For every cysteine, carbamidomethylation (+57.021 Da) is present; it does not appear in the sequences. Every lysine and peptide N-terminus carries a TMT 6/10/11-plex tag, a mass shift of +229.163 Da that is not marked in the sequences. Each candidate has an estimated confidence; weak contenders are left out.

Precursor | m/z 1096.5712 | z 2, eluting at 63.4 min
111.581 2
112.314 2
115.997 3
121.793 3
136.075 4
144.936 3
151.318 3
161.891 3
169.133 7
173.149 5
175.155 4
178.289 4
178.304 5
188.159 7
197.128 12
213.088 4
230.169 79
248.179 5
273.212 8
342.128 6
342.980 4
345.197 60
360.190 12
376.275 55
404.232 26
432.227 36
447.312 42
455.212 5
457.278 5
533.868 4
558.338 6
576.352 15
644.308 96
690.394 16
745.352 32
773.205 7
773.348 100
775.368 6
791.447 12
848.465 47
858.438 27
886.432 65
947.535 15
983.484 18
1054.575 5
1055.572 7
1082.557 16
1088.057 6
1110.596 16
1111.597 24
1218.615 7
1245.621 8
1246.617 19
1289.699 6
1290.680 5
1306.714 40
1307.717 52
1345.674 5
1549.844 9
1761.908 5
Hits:
1. DSPDELPVYVGTNEAK, good
Mods: only the fixed ones
Explained intensity: 85%
Source protein: Histone PARylation factor 1 (Hpf1, Q8CFE2)
Species: Mus musculus
Precursor neutral mass: 2191.128 Da
Residues the ladder does not order: P3-D4
Fragment matches: 773.35 b(5), 644.31 b(4), 230.17 whole tag, 886.43 b(6), 345.20 b(1), 376.28 y(1), 1307.72 y(10) isotope, 848.47 y(6), 447.31 y(2), 1306.71 y(10), 432.23 b(2), 745.35 a(5), 858.44 a(6), 404.23 a(2), 983.48 b(7), 1110.60 y(8), 690.39 y(4), 1082.56 b(8), 576.35 y(3), 947.54 y(7), 360.19 int(PVY), 197.13 int(PV), 791.45 y(5), 1245.62 b(9), 169.13 int(PV-CO), 1289.70 y(10)-NH3, 1088.06 precursor-NH3^2, 558.34 y(3)-H2O, 342.13 int(PDE), 455.21 int(PDEL), 136.08 imm(Y), 213.09 int(PD)

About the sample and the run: Organisms in this study: Homo sapiens and Mus musculus. Sample details: method: TMT isobaric labelling, high pH reversed-phase fractionation, nanoLC-MS/MS DDA; fraction: fraction 7. The peptides result from digestion with trypsin. Precursor fragmentation: HCD.